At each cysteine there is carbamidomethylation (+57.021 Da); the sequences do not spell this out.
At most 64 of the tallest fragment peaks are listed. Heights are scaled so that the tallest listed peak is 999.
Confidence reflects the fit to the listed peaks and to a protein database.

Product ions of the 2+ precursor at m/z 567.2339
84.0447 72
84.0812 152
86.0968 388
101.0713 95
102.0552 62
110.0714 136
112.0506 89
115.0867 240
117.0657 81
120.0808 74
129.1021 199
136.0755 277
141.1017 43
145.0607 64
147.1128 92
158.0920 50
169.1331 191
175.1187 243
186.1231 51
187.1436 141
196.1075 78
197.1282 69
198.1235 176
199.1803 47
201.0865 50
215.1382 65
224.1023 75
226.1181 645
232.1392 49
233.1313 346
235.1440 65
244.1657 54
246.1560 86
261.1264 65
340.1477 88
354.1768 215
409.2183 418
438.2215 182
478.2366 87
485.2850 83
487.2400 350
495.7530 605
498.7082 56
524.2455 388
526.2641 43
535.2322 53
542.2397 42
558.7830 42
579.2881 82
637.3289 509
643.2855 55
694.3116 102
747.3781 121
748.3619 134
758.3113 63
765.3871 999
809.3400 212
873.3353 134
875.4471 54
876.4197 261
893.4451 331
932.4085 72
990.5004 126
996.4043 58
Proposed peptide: M(ox)LDDTYM(ox)GR
Probability correct: 0.99
Close rivals: n/a
PTMs: oxidation on M1 and oxidation on M7; Calculated monoisotopic mass: 1132.4529 Da; Bond coverage: 6 of 8; Protein match: Zgc:92380 (zgc:92380, E7FAL7); Location: 166-174; Protein's organism: Danio rerio; Precursor neutral mass: 1132.453 Da; Residues the ladder does not order: M1-L2, Y6-M7
Peaks accounted for: 175.1187 [y1 +R], 232.1392 [y2 +G], 542.2397 [y4 +YM(ox)], 643.2855 [y5 +T], 758.3113 [y6 +D], 873.3353 [y7 +D], 261.1264 [b2 +M(ox)L], 158.0920 [y1-NH3], 478.2366 [y4-CH4SO], 579.2881 [y5-CH4SO], 694.3116 [y6-CH4SO], 809.3400 [y7-CH4SO], 197.1282 [b2-CH4SO], 233.1313 [a2], 535.2322 [parent-CH4SO++], 86.0968 [imm(L/I)], 136.0755 [imm(Y)]
Further peaks fit a co-eluting peptide: GSPQQIDYAR/2 at m/z 567.78, with 145.0607 [b2], 246.1560 [y2], 409.2183 [y3], 524.2455 [y4], 637.3289 [y5], 765.3871 [y6], 893.4451 [y7], 990.5004 [y8]

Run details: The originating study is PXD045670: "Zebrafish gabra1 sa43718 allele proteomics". Material from Danio rerio was analysed. The sample: material: whole brain homogenate. Protein digestion was performed with trypsin. Acquisition instrument: Q Exactive.